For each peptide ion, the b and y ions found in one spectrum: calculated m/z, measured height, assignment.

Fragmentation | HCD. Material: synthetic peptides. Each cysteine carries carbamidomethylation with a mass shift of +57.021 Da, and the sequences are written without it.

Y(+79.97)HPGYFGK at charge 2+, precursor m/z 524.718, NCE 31
147.113 7 y1
204.134 13 y2
351.203 11 y3
381.096 100 b2
403.203 8 y7++
514.266 3 y4
535.170 3 b4
571.287 6 y5
668.340 78 y6
698.233 12 b5
845.302 8 b6
902.323 9 b7

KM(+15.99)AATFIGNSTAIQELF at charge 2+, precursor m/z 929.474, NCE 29
166.086 31 y1
276.138 5 b2
279.170 31 y2
347.175 7 b3
408.213 9 y3
418.212 15 b4
519.260 31 b5
536.271 27 y4
569.782 7 b11++
605.300 24 b12++
661.842 17 b13++
666.328 24 b6
725.872 24 b14++
779.412 63 b7
790.393 100 b15++
836.433 9 b8
846.935 17 b16++
950.476 19 b9
1037.508 8 b10
1079.537 7 y10
1138.556 16 b11
1192.621 5 y11
1209.593 44 b12
1322.677 41 b13
1450.736 9 b14

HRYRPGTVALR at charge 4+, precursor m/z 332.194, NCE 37
147.587 2 b2++
175.119 95 y1
180.124 2 y3++
256.474 5 b6+++
288.203 66 y2
290.156 1 b7+++
294.167 11 b2
307.169 17 b4++
355.696 6 b5++
359.240 100 y3
384.207 23 b6++
434.730 12 b7++
457.231 3 b3
458.309 9 y4
484.265 2 b8++
613.332 3 b4
713.430 1 y7
767.406 2 b6
868.454 1 b7

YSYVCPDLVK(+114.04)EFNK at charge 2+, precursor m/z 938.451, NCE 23
147.113 3 y1
251.103 5 b2
261.156 5 y2
408.224 6 y3
414.166 24 b3
513.234 25 b4
537.267 11 y4
602.322 6 y9++
673.265 26 b5
682.337 28 y10++
731.872 12 y11++
779.405 15 y5
813.403 26 y12++
856.919 10 y13++
878.473 8 y6
991.557 5 y7
998.429 5 b8
1097.497 7 b9
1106.584 4 y8
1203.637 100 y9
1339.635 5 b10
1363.667 64 y10
1462.736 10 y11
1468.678 4 b11

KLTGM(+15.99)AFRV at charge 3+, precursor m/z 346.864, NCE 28
118.086 3 y1
211.132 1 y3++
242.186 4 b2
246.650 2 y4++
274.149 3 b5++
274.187 18 y2
343.234 2 b3
400.255 71 b4
421.256 73 y3
492.293 100 y4
547.291 5 b5
639.328 2 y5
696.350 2 y6

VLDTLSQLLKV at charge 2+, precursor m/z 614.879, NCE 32
118.086 1 y1
213.160 35 b2
246.181 32 y2
328.187 14 b3
359.265 9 y3
429.234 9 b4
472.349 7 y4
542.318 3 b5
556.340 3 b10++
600.408 4 y5
687.440 31 y6
757.409 4 b7
800.524 17 y7
870.493 6 b8
901.572 25 y8
983.577 1 b9
1016.599 100 y9
1111.672 3 b10
1129.683 18 y10

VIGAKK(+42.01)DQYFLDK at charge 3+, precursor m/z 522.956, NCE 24
213.160 6 b2
262.140 1 y2
522.292 2 y4
523.287 2 b9++
613.824 3 y9++
649.343 2 y10++
677.854 100 y11++
685.356 1 y5
734.396 15 y12++
928.441 1 y7
1098.547 1 y8

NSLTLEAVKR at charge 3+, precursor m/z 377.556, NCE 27
175.119 15 y1
201.645 1 y3++
202.082 10 b2
237.163 9 y4++
301.685 11 y5++
303.214 10 y2
315.166 4 b3
358.227 45 y6++
402.282 12 y3
408.751 100 y7++
465.293 20 y8++
473.319 34 y4
508.809 14 y9++
602.362 68 y5
715.446 24 y6
816.494 18 y7

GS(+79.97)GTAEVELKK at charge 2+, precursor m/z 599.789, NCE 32
147.113 50 y1
275.208 44 y2
388.292 36 y3
408.745 7 y7++
459.269 13 y8++
487.779 10 y9++
517.334 34 y4
616.403 65 y5
745.445 89 y6
816.483 100 y7
917.530 37 y8
974.552 9 y9

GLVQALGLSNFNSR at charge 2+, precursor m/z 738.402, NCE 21
171.113 5 b2
175.119 3 y1
262.151 6 y2
270.181 14 b3
376.194 8 y3
398.240 9 b4
469.277 33 b5
523.262 8 y4
582.361 50 b6
603.815 26 y11++
637.305 21 y5
639.382 15 b7
653.349 16 y12++
724.337 60 y6
752.466 25 b8
837.421 22 y7
839.499 8 b9
894.443 100 y8
953.541 1 b10
1007.527 36 y9
1078.564 25 y10
1100.610 3 b11
1206.623 10 y11
1214.653 1 b12

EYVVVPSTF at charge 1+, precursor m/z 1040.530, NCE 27
267.134 11 y2
293.113 14 b2
354.166 3 y3
392.182 66 b3
451.219 100 y4
491.250 90 b4
550.287 19 y5
590.318 19 b5

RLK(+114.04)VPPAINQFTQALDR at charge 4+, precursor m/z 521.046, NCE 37
175.119 57 y1
256.669 5 b3++
270.192 6 b2
290.146 18 y2
306.203 6 b4++
354.729 41 b5++
403.230 33 y3
438.774 28 b7++
474.267 74 y4
495.316 26 b8++
512.330 33 b3
552.338 18 b9++
560.318 3 b14+++
602.326 71 y5
603.317 23 y10++
611.399 100 b4
616.367 20 b10++
687.362 5 y12++
689.901 4 b11++
703.373 74 y6
708.452 3 b5
735.889 12 y13++
740.425 3 b12++
850.442 16 y7
876.541 26 b7
978.500 5 y8
989.625 16 b8
1092.543 9 y9
1103.668 6 b9
1205.627 2 y10
1276.664 3 y11